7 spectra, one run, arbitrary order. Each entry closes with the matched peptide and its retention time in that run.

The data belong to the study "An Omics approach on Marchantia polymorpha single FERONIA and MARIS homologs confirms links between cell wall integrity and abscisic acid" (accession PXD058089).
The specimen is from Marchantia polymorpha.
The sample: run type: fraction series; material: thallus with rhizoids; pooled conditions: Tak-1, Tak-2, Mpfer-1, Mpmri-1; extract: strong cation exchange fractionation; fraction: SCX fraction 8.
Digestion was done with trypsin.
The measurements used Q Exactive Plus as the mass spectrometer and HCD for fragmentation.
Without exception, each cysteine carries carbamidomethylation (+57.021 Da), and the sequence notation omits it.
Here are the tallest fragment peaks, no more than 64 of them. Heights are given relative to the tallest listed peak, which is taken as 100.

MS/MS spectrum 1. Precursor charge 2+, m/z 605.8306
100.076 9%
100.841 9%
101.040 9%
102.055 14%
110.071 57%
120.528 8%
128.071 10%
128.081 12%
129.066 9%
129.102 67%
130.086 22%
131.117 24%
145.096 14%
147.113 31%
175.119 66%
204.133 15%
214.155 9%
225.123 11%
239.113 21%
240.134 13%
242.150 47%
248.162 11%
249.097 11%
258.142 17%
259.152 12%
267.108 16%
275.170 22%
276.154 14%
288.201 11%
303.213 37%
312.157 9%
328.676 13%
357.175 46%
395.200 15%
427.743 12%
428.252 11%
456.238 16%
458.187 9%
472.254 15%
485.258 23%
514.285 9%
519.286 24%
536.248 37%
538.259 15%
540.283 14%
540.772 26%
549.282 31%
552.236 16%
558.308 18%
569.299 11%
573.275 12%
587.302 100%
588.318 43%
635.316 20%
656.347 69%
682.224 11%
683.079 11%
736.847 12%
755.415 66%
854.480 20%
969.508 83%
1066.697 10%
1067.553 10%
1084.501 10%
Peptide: LQDVVHSEKR, probability 0.99
Fragment matches:
100.076 9% (?)
100.841 9% (?)
101.040 9% (?)
102.055 14% (E immonium)
110.071 57% (H immonium)
120.528 8% (?)
128.071 10% (?)
128.081 12% (?)
129.066 9% (?)
129.102 67% (?)
130.086 22% (?)
131.117 24% (?)
145.096 14% (?)
147.113 31% (?)
175.119 66% (y1)
204.133 15% (?)
214.155 9% (a2)
225.123 11% (b2-17)
239.113 21% (?)
240.134 13% (int EK-18)
242.150 47% (b2)
248.162 11% (?)
249.097 11% (?)
258.142 17% (int EK)
259.152 12% (?)
267.108 16% (?)
275.170 22% (?)
276.154 14% (?)
288.201 11% (?)
303.213 37% (y2)
312.157 9% (?)
328.676 13% (y5^2)
357.175 46% (b3)
395.200 15% (?)
427.743 12% (y7^2)
428.252 11% (a4)
456.238 16% (b4)
458.187 9% (?)
472.254 15% (?)
485.258 23% (y8^2)
514.285 9% (?)
519.286 24% (y4)
536.248 37% (?)
538.259 15% (?)
540.283 14% (y9-18^2)
540.772 26% (y9-17^2)
549.282 31% (y9^2)
552.236 16% (?)
558.308 18% (?)
569.299 11% (?)
573.275 12% (?)
587.302 100% (?)
588.318 43% (?)
635.316 20% (?)
656.347 69% (y5)
682.224 11% (?)
683.079 11% (?)
736.847 12% (?)
755.415 66% (y6)
854.480 20% (y7)
969.508 83% (y8)
1066.697 10% (?)
1067.553 10% (?)
1084.501 10% (?)
Recorded at 15.2 min

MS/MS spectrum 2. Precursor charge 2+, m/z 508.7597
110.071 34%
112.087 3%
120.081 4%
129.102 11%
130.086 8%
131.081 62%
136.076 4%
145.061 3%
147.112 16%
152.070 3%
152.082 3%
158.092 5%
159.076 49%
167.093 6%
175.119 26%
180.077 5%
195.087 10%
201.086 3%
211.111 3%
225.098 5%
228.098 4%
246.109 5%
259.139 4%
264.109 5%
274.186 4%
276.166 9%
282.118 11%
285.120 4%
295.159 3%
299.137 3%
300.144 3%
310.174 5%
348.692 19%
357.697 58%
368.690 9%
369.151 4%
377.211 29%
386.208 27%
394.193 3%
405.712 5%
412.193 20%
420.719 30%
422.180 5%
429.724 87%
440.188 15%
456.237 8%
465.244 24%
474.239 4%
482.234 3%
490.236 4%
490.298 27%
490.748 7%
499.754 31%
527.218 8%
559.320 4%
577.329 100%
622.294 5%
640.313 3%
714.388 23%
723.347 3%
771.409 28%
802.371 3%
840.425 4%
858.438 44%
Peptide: SASGHSITTR, probability 0.99
Fragment matches:
110.071 34% (H immonium)
112.087 3% (R-17 immonium)
120.081 4% (?)
129.102 11% (?)
130.086 8% (?)
131.081 62% (a2)
136.076 4% (?)
145.061 3% (int SG)
147.112 16% (?)
152.070 3% (?)
152.082 3% (?)
158.092 5% (y1-17)
159.076 49% (b2)
167.093 6% (int GH-28)
175.119 26% (y1)
180.077 5% (?)
195.087 10% (int GH)
201.086 3% (?)
211.111 3% (?)
225.098 5% (int HS)
228.098 4% (b3-18)
246.109 5% (b3)
259.139 4% (y2-17)
264.109 5% (int SGH-18)
274.186 4% (?)
276.166 9% (y2)
282.118 11% (int SGH)
285.120 4% (b4-18)
295.159 3% (?)
299.137 3% (?)
300.144 3% (?)
310.174 5% (?)
348.692 19% (y6-18^2)
357.697 58% (y6^2)
368.690 9% (?)
369.151 4% (int SGHS)
377.211 29% (y3)
386.208 27% (y7^2)
394.193 3% (?)
405.712 5% (?)
412.193 20% (a5)
420.719 30% (y8-18^2)
422.180 5% (b5-18)
429.724 87% (y8^2)
440.188 15% (b5)
456.237 8% (y9-18^2)
465.244 24% (y9^2)
474.239 4% (?)
482.234 3% (?)
490.236 4% (?)
490.298 27% (y4)
490.748 7% (?)
499.754 31% (prec-18^2)
527.218 8% (b6)
559.320 4% (y5-18)
577.329 100% (y5)
622.294 5% (b7-18)
640.313 3% (?)
714.388 23% (y6)
723.347 3% (b8-18)
771.409 28% (y7)
802.371 3% (?)
840.425 4% (y8-18)
858.438 44% (y8)
Recorded at 6.3 min

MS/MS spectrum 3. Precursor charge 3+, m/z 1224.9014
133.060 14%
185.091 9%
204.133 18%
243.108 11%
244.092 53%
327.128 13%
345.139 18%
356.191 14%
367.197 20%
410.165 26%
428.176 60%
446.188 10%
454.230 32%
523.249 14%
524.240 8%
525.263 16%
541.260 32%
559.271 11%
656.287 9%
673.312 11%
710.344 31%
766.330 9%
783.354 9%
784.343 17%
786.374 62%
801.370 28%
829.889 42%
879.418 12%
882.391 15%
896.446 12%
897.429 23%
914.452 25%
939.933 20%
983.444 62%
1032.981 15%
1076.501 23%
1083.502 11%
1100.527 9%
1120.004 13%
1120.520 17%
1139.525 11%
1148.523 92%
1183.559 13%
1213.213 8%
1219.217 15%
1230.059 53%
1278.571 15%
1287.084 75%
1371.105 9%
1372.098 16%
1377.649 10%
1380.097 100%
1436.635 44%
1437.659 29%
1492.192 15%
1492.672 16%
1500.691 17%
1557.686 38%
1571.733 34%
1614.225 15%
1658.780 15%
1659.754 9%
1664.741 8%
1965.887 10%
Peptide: DQTTLNQLWNYGSSVSGYSPGPHSLTGDNAASYGK, probability 0.99
Fragment matches:
133.060 14% (?)
185.091 9% (int SP)
204.133 18% (y2)
243.108 11% (int NQ)
244.092 53% (b2)
327.128 13% (b3-18)
345.139 18% (b3)
356.191 14% (int LNQ)
367.197 20% (y3)
410.165 26% (?)
428.176 60% (b4-18)
446.188 10% (b4)
454.230 32% (y4)
523.249 14% (?)
524.240 8% (?)
525.263 16% (y5)
541.260 32% (b5-18)
559.271 11% (b5)
656.287 9% (b6-17)
673.312 11% (b6)
710.344 31% (y7)
766.330 9% (?)
783.354 9% (b7-18)
784.343 17% (b7-17)
786.374 62% (y16^2)
801.370 28% (b7)
829.889 42% (y17^2)
879.418 12% (?)
882.391 15% (y9)
896.446 12% (b8-18)
897.429 23% (b8-17)
914.452 25% (b8)
939.933 20% (y19^2)
983.444 62% (y10)
1032.981 15% (y21^2)
1076.501 23% (y22^2)
1083.502 11% (b9-17)
1100.527 9% (b9)
1120.004 13% (y23^2)
1120.520 17% (?)
1139.525 11% (y24-18^2)
1148.523 92% (y24^2)
1183.559 13% (y12)
1213.213 8% (?)
1219.217 15% (prec-17^3)
1230.059 53% (y25^2)
1278.571 15% (y26-17^2)
1287.084 75% (y26^2)
1371.105 9% (y27-18^2)
1372.098 16% (?)
1377.649 10% (b11)
1380.097 100% (y27^2)
1436.635 44% (y28^2)
1437.659 29% (?)
1492.192 15% (y29-17^2)
1492.672 16% (?)
1500.691 17% (y29^2)
1557.686 38% (y30^2)
1571.733 34% (y16)
1614.225 15% (y31^2)
1658.780 15% (y17)
1659.754 9% (?)
1664.741 8% (?)
1965.887 10% (y20)
Recorded at 87.5 min

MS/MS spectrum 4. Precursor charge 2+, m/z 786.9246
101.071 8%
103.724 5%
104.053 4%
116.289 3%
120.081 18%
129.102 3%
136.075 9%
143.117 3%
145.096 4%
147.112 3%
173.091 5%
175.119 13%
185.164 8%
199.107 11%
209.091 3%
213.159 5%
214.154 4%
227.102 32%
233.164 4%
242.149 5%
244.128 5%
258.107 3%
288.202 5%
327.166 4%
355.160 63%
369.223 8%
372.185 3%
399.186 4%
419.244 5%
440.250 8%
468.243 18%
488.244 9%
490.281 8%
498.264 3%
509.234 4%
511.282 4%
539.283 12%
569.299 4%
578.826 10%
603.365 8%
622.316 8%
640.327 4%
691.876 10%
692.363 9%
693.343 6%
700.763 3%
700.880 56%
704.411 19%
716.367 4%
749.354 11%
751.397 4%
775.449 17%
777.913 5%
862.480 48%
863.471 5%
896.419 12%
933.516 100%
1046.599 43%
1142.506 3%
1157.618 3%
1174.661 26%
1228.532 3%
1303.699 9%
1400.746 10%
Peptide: ATPEQIASATLAMLR, probability 0.99
Fragment matches:
101.071 8% (Q immonium)
103.724 5% (?)
104.053 4% (M immonium)
116.289 3% (?)
120.081 18% (?)
129.102 3% (?)
136.075 9% (?)
143.117 3% (?)
145.096 4% (a2)
147.112 3% (?)
173.091 5% (b2)
175.119 13% (y1)
185.164 8% (?)
199.107 11% (int TP)
209.091 3% (int PE-18)
213.159 5% (?)
214.154 4% (?)
227.102 32% (int PE)
233.164 4% (?)
242.149 5% (a3)
244.128 5% (?)
258.107 3% (int EQ)
288.202 5% (y2)
327.166 4% (?)
355.160 63% (int PEQ)
369.223 8% (?)
372.185 3% (?)
399.186 4% (b4)
419.244 5% (y3)
440.250 8% (?)
468.243 18% (int PEQI)
488.244 9% (?)
490.281 8% (y4)
498.264 3% (?)
509.234 4% (b5-18)
511.282 4% (?)
539.283 12% (int PEQIA)
569.299 4% (?)
578.826 10% (y11-18^2)
603.365 8% (y5)
622.316 8% (b6-18)
640.327 4% (b6)
691.876 10% (y13-18^2)
692.363 9% (y13-17^2)
693.343 6% (?)
700.763 3% (?)
700.880 56% (y13^2)
704.411 19% (y6)
716.367 4% (?)
749.354 11% (?)
751.397 4% (y14^2)
775.449 17% (y7)
777.913 5% (prec-18^2)
862.480 48% (y8)
863.471 5% (?)
896.419 12% (?)
933.516 100% (y9)
1046.599 43% (y10)
1142.506 3% (?)
1157.618 3% (?)
1174.661 26% (y11)
1228.532 3% (?)
1303.699 9% (y12)
1400.746 10% (y13)
Recorded at 96.0 min

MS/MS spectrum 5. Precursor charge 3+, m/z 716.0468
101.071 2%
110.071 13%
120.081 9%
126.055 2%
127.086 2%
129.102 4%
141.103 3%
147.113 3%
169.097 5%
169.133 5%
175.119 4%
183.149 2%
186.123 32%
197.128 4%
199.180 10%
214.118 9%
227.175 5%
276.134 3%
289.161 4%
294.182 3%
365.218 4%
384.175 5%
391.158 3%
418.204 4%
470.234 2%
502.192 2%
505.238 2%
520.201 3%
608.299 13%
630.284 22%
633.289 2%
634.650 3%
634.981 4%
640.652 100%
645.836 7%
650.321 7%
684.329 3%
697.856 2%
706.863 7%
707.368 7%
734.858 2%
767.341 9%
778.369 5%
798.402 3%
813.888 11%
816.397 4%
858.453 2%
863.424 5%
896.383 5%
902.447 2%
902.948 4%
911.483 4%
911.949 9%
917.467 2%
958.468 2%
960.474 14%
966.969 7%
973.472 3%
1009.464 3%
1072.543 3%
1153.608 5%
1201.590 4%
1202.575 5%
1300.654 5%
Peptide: LLPPVASTGSTLLEHPDENR, probability 0.90
Fragment matches:
101.071 2% (?)
110.071 13% (H immonium)
120.081 9% (?)
126.055 2% (?)
127.086 2% (?)
129.102 4% (?)
141.103 3% (?)
147.113 3% (?)
169.097 5% (?)
169.133 5% (?)
175.119 4% (y1)
183.149 2% (?)
186.123 32% (?)
197.128 4% (?)
199.180 10% (a2)
214.118 9% (?)
227.175 5% (b2)
276.134 3% (?)
289.161 4% (y2)
294.182 3% (int PPV)
365.218 4% (int PPVA)
384.175 5% (y6^2)
391.158 3% (?)
418.204 4% (y3)
470.234 2% (?)
502.192 2% (?)
505.238 2% (y8^2)
520.201 3% (?)
608.299 13% (y17^3)
630.284 22% (y5)
633.289 2% (?)
634.650 3% (?)
634.981 4% (?)
640.652 100% (y18^3)
645.836 7% (?)
650.321 7% (?)
684.329 3% (y12^2)
697.856 2% (?)
706.863 7% (?)
707.368 7% (?)
734.858 2% (y13^2)
767.341 9% (y6)
778.369 5% (y14^2)
798.402 3% (?)
813.888 11% (y15^2)
816.397 4% (?)
858.453 2% (?)
863.424 5% (y16^2)
896.383 5% (y7)
902.447 2% (?)
902.948 4% (y17-18^2)
911.483 4% (?)
911.949 9% (y17^2)
917.467 2% (?)
958.468 2% (?)
960.474 14% (y18^2)
966.969 7% (?)
973.472 3% (?)
1009.464 3% (y8)
1072.543 3% (?)
1153.608 5% (?)
1201.590 4% (?)
1202.575 5% (?)
1300.654 5% (?)
Recorded at 77.3 min

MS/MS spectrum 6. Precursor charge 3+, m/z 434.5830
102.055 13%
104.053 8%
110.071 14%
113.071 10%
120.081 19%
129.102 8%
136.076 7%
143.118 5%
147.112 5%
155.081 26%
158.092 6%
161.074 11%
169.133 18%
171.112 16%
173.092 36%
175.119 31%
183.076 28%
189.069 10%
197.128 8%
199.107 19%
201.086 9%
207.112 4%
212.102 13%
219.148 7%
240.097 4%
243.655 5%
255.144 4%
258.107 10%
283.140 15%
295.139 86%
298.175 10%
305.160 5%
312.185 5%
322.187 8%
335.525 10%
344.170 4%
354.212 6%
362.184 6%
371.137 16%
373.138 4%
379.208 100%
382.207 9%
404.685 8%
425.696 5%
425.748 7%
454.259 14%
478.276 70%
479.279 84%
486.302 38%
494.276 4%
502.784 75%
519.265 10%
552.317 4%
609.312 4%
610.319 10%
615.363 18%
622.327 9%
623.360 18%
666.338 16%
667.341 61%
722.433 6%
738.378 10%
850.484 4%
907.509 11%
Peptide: TPVPGGAVHPLTR, probability 0.99
Fragment matches:
102.055 13% (?)
104.053 8% (?)
110.071 14% (H immonium)
113.071 10% (?)
120.081 19% (?)
129.102 8% (?)
136.076 7% (?)
143.118 5% (?)
147.112 5% (?)
155.081 26% (?)
158.092 6% (y1-17)
161.074 11% (?)
169.133 18% (?)
171.112 16% (a2)
173.092 36% (?)
175.119 31% (y1)
183.076 28% (?)
189.069 10% (?)
197.128 8% (?)
199.107 19% (b2)
201.086 9% (?)
207.112 4% (?)
212.102 13% (int PGG)
219.148 7% (?)
240.097 4% (?)
243.655 5% (y4^2)
255.144 4% (?)
258.107 10% (?)
283.140 15% (int PGGA)
295.139 86% (?)
298.175 10% (b3)
305.160 5% (?)
312.185 5% (y5^2)
322.187 8% (?)
335.525 10% (y10^3)
344.170 4% (?)
354.212 6% (?)
362.184 6% (?)
371.137 16% (?)
373.138 4% (?)
379.208 100% (?)
382.207 9% (int PGGAV)
404.685 8% (?)
425.696 5% (?)
425.748 7% (y8^2)
454.259 14% (y9^2)
478.276 70% (?)
479.279 84% (?)
486.302 38% (y4)
494.276 4% (y10-17^2)
502.784 75% (y10^2)
519.265 10% (int PGGAVH)
552.317 4% (y11^2)
609.312 4% (?)
610.319 10% (?)
615.363 18% (?)
622.327 9% (?)
623.360 18% (y5)
666.338 16% (?)
667.341 61% (?)
722.433 6% (y6)
738.378 10% (?)
850.484 4% (y8)
907.509 11% (y9)
Likely interfering peptide: EAGMVGFR, charge 2, m/z 433.71; its peaks: b2 201.09, b3 258.11, y2 322.19, y3 379.21, y4 478.28, y5 609.31, y6 666.34
Recorded at 43.8 min

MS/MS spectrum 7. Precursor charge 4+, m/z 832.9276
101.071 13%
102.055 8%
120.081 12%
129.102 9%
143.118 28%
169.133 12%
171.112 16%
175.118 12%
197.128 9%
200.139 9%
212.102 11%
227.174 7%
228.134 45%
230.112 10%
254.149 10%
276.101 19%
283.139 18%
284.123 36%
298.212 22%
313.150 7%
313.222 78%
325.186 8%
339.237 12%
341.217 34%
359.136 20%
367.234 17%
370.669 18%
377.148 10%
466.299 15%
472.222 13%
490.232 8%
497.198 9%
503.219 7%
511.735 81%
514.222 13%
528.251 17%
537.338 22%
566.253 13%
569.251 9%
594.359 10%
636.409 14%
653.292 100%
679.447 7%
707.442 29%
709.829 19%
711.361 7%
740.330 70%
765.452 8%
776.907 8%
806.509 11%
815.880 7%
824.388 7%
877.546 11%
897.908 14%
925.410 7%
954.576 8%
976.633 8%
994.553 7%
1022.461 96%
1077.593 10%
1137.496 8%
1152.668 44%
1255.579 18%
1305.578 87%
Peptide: LGGIPVGIVAVETQTVM[+15.9949]QTIPADPGQPDSHER, probability 0.99
Fragment matches:
101.071 13% (Q immonium)
102.055 8% (E immonium)
120.081 12% (?)
129.102 9% (?)
143.118 28% (a2)
169.133 12% (int PV-28)
171.112 16% (b2)
175.118 12% (y1)
197.128 9% (int PV)
200.139 9% (a3)
212.102 11% (int TQ-18)
227.174 7% (?)
228.134 45% (b3)
230.112 10% (int TQ)
254.149 10% (int PVG)
276.101 19% (int M[+15.9949]Q)
283.139 18% (int PGQ)
284.123 36% (int PAD)
298.212 22% (?)
313.150 7% (?)
313.222 78% (a4)
325.186 8% (int GGIP)
339.237 12% (?)
341.217 34% (b4)
359.136 20% (int M[+15.9949]QT-18)
367.234 17% (int GIPV)
370.669 18% (y6^2)
377.148 10% (int M[+15.9949]QT)
466.299 15% (int PVGIV)
472.222 13% (?)
490.232 8% (int M[+15.9949]QTI)
497.198 9% (?)
503.219 7% (y9-17^2)
511.735 81% (y9^2)
514.222 13% (?)
528.251 17% (y4)
537.338 22% (b6)
566.253 13% (int PADPGQ)
569.251 9% (y10^2)
594.359 10% (b7)
636.409 14% (?)
653.292 100% (y12^2)
679.447 7% (a8)
707.442 29% (b8)
709.829 19% (y13^2)
711.361 7% (?)
740.330 70% (y6)
765.452 8% (?)
776.907 8% (?)
806.509 11% (b9)
815.880 7% (y15-17^2)
824.388 7% (y15^2)
877.546 11% (b10)
897.908 14% (y16^2)
925.410 7% (y8)
954.576 8% (?)
976.633 8% (?)
994.553 7% (?)
1022.461 96% (y9)
1077.593 10% (?)
1137.496 8% (y10)
1152.668 44% (?)
1255.579 18% (?)
1305.578 87% (y12)
Recorded at 88.2 min